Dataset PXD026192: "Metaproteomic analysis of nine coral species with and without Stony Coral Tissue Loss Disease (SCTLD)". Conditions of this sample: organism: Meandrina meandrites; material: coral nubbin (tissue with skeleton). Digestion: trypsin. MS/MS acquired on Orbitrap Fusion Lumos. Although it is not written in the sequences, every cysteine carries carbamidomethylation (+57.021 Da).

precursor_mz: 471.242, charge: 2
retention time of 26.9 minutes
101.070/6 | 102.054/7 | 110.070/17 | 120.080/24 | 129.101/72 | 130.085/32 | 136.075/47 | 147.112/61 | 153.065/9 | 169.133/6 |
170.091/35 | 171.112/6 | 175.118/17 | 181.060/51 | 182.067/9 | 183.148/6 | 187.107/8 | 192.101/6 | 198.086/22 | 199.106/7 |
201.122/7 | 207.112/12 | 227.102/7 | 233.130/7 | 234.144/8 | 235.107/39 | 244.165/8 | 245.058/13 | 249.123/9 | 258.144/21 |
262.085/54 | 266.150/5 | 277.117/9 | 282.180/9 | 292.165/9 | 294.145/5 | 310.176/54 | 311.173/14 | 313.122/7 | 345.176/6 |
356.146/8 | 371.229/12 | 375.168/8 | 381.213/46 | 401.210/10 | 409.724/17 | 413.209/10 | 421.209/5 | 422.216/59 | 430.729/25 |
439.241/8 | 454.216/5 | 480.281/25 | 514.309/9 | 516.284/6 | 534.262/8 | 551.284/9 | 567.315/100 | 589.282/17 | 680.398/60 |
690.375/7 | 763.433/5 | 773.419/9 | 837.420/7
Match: NM(ox)LSVAYK - 0.99
Modifications: oxidation on M2; Calculated monoisotopic mass: 940.4688 Da; Matched intensity: 60%; Backbone bonds with an ion: 6 of 7; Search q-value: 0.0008; Observed mass: 940.469 Da
Peak assignments: y5 567.32 | y1-H2O 129.10 | y1 147.11 | y6 680.40 | y2 310.18 | b2 262.09 | imm. Y 136.08 | y3 381.21 | internal AY 235.11 | y1-NH3 130.09 | y4 480.28 | b2-CH4SO 198.09 | internal SVA 258.14 | b3-CH4SO 311.17 | b2-NH3 245.06 | internal AY-CO 207.11 | internal LSVA 371.23 | y2-H2O 292.17 | internal SV 187.11 | b3 375.17 | prec-CH4SO²⁺ 439.24 | internal LS 201.12 | internal VA 171.11 | internal SVAY 421.21 | y7-CH4SO 763.43